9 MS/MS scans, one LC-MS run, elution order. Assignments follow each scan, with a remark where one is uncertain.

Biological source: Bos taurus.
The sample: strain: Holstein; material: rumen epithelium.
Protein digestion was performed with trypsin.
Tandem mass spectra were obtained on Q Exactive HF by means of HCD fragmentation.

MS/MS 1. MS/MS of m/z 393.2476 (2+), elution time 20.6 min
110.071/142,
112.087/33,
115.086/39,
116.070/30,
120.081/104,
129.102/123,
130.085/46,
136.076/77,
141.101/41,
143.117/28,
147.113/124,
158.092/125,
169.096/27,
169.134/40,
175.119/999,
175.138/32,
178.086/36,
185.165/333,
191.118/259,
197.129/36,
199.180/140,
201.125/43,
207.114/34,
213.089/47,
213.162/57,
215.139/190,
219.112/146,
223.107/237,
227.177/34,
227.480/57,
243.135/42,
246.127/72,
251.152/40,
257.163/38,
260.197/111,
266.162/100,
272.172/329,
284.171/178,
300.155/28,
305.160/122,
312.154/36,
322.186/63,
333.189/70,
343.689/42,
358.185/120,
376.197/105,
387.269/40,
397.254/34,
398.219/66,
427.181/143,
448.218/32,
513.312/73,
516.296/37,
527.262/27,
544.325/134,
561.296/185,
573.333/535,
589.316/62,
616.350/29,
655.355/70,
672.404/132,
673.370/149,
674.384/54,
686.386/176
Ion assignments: imm(R-NH3) (112.087), y1-NH3 (158.092), y1 (175.119), a2 (185.165), b2 (213.162), y2-NH3 (257.163), int GEI (300.155), y3 (387.269), y5 (573.333), y6 (672.404)
Best hit: LVGEIVR - 0.25; or something unlisted - 0.75

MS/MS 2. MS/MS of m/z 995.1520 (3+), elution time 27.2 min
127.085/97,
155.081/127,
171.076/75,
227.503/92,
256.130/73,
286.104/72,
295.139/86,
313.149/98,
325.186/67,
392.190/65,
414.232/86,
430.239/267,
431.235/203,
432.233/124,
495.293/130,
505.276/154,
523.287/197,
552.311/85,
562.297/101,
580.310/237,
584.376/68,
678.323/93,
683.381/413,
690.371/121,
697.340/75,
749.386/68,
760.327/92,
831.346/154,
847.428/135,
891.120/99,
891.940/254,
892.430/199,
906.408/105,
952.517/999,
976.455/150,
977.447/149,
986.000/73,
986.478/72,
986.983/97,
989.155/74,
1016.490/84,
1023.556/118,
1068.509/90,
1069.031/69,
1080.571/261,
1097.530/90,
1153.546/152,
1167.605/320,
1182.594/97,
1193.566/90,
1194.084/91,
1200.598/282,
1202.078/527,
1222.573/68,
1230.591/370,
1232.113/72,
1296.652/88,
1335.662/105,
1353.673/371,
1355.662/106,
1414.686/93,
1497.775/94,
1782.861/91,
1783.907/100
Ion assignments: -
Best hit: no peptide assigned

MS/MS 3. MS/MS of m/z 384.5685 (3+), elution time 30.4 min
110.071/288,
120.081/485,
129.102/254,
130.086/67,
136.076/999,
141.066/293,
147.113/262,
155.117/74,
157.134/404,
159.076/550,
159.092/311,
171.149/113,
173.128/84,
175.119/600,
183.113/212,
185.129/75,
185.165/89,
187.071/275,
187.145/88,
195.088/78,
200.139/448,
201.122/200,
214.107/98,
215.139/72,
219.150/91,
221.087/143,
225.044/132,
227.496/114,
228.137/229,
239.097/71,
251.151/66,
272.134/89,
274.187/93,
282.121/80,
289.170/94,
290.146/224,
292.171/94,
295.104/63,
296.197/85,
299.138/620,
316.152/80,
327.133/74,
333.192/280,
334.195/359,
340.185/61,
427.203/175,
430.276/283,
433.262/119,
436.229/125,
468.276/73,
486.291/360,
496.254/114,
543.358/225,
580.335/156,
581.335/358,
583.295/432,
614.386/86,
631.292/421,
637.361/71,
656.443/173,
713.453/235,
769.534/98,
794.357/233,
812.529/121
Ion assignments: imm(H) (110.071), y1 (175.119), y2 (274.187), y4 (430.276), b5 (496.254), y5 (543.358), y6 (656.443), y7 (769.534)
Best hit: TSGHLLLGVVR - 0.85; or something unlisted - 0.15
PTMs: none

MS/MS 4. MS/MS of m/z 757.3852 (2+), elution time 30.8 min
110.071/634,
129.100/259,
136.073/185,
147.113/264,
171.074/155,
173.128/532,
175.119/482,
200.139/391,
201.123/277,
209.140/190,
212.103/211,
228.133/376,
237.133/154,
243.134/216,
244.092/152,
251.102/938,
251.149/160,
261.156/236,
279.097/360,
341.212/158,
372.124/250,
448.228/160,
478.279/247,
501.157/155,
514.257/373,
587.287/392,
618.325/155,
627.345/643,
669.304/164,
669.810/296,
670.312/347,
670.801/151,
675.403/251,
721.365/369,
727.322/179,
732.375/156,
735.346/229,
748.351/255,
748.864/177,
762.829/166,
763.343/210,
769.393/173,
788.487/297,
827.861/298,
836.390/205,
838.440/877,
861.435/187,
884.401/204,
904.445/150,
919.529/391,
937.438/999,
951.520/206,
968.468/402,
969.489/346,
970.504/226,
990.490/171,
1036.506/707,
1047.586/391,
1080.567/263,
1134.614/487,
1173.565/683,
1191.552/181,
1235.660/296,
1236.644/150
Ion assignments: imm(Y) (136.073), y1 (147.113), a2 (251.102), b2 (279.097), y6 (675.403), prec-NH3(2+) (748.864), y7 (788.487), y8 (919.529), y10 (1047.586), y11 (1134.614), y12 (1235.660)
Best hit: DYTSGAMLTGELKK - 0.90
PTMs: none
Further peaks fit a co-eluting peptide: NLLHVTDTGVGMTR, charge 2, m/z 757.39; its peaks: y1 (175.119), b2 (228.133), b4 (478.279), y7 (721.365), y8 (836.390), y9 (937.438), y10 (1036.506), y11 (1173.565)

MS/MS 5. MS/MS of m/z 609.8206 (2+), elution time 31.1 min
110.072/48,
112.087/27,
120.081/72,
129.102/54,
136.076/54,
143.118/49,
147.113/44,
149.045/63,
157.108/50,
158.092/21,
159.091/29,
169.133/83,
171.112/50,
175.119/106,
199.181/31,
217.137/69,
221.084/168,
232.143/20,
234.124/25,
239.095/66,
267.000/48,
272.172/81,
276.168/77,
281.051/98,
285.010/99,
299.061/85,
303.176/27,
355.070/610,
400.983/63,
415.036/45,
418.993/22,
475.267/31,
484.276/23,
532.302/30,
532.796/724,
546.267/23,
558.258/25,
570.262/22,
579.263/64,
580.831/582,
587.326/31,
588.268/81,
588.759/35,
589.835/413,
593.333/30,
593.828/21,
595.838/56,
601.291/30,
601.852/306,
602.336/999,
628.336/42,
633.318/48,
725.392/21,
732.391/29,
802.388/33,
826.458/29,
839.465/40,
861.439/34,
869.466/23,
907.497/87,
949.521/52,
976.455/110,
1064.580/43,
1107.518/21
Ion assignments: -
Best hit: no reliable match

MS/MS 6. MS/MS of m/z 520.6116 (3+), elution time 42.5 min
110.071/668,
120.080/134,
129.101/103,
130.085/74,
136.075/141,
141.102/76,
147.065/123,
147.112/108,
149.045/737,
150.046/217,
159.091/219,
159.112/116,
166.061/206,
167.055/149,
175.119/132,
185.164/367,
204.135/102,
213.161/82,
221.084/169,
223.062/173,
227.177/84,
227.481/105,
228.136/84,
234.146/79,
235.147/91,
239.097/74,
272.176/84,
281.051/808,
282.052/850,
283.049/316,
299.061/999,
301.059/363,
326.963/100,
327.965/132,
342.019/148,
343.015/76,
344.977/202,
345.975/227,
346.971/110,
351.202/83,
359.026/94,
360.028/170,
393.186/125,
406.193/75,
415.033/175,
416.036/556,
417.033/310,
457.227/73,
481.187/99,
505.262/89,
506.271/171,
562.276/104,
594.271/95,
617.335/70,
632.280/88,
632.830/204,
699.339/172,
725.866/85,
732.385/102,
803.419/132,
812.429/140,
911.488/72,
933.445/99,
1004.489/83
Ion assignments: -
Best hit: unidentified

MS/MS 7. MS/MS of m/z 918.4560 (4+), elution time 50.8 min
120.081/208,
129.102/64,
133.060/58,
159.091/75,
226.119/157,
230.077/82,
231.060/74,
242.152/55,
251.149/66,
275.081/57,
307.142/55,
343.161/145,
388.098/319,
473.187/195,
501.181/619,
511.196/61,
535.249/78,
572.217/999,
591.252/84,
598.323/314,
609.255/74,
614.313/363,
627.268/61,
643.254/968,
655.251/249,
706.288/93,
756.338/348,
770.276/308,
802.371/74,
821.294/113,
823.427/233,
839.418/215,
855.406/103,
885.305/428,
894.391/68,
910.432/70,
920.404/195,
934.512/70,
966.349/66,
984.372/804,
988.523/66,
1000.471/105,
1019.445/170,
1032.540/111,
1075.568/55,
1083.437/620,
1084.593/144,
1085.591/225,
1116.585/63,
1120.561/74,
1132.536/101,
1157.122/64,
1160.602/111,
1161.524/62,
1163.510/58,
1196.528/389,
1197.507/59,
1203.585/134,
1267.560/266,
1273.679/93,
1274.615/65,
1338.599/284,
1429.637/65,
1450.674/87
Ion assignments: -
Best hit: none found

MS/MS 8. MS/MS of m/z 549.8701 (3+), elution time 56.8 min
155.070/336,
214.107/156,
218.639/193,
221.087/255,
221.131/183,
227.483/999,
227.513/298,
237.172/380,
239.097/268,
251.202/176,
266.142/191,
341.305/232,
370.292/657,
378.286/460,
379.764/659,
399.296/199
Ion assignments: -
Best hit: unidentified

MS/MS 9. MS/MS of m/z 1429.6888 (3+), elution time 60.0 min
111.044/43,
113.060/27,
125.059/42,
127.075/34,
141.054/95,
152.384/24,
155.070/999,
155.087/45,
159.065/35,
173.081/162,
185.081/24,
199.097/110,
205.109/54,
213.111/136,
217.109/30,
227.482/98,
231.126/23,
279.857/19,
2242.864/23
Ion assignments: -
Best hit: none found